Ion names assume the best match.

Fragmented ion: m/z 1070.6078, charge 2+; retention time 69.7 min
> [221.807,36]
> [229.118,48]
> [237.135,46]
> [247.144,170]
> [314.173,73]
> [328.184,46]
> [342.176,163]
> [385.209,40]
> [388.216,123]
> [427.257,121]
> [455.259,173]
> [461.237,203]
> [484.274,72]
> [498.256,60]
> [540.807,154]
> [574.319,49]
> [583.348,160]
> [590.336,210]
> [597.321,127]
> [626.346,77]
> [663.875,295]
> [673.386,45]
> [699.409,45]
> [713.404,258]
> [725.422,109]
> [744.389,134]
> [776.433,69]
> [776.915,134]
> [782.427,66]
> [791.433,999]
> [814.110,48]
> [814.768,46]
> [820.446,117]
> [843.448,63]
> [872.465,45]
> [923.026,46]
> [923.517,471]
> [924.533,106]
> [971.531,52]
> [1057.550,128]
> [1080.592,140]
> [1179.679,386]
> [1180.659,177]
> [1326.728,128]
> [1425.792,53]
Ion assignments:
- 328.184: internal VDL
- 342.176: b5
- 388.216: y4
- 455.259: b6
- 461.237: internal FVVD
- 484.274: y5-NH3
- 498.256: internal PGETL
- 540.807: b12²⁺
- 583.348: b7
- 590.336: b13²⁺
- 597.321: internal PGETLV
- 663.875: b14²⁺
- 713.404: b15²⁺
- 820.446: b17²⁺
- 1080.592: b12
- 1179.679: b13
- 1326.728: b14
- 1425.792: b15
Proposed peptide: GAGGVIKPGETLVFVVDLVGVN
Probability: 0.90
PTMs: none; Molecular formula: C98H162N24O29; Error: +3.3 ppm; Matched intensity: 45%; Bonds covered: 9 of 21; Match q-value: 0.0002; Taxon: Amycolatopsis mediterranei; Residues the ladder does not order: G1-V5, P8-L12, V16-D17, V19-N22

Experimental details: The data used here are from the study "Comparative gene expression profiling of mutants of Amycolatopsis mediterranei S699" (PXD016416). Sample source (organism): Amycolatopsis mediterranei S699. The sample: material: cells. Cleavage enzyme: trypsin. Acquisition instrument: Q Exactive.